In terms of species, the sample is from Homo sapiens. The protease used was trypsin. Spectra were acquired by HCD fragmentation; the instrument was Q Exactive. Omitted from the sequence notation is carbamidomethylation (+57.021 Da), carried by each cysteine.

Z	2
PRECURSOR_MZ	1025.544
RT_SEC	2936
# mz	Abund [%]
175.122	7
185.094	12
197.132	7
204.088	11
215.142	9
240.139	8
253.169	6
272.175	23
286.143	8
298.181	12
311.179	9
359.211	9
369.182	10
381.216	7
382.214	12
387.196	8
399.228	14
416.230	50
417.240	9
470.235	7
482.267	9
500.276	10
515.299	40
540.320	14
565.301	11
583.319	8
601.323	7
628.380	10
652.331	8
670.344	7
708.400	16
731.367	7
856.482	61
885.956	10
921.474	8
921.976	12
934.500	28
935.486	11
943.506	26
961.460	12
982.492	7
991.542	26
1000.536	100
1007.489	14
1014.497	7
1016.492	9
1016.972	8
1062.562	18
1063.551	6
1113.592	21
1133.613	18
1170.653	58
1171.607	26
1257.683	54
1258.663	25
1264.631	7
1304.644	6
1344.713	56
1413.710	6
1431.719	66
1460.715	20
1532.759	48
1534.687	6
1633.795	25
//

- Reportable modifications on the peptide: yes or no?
  No reportable modification.

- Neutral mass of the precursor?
  Take the m/z, subtract 1.00728, multiply what remains by 2, and you get 2049.073 Da.

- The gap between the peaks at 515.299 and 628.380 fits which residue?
  The gap equals 113.081 and corresponds to leucine or isoleucine (L/I), which has a residue mass of 113.084.

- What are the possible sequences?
  ITTTTTSSSGLGSPMIVGSPR
Certainty: almost certain, 99%
Runners-up: none in contention

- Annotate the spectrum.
  1000.536 → y10
1431.719 → y15
856.482 → y8
1170.653 → y12
1344.713 → y14
1257.683 → y13
416.230 → y4
1532.759 → y16
515.299 → y5
943.506 → y9
1633.795 → y17
272.175 → y2
1113.592 → y11
399.228 → b4-H2O
298.181 → b3-H2O
185.094 → internal-SP
628.380 → y6
500.276 → b5-H2O
359.211 → y3
215.142 → b2
417.240 → b4
197.132 → b2-H2O
601.323 → b6-H2O
175.122 → y1
1413.710 → y15-H2O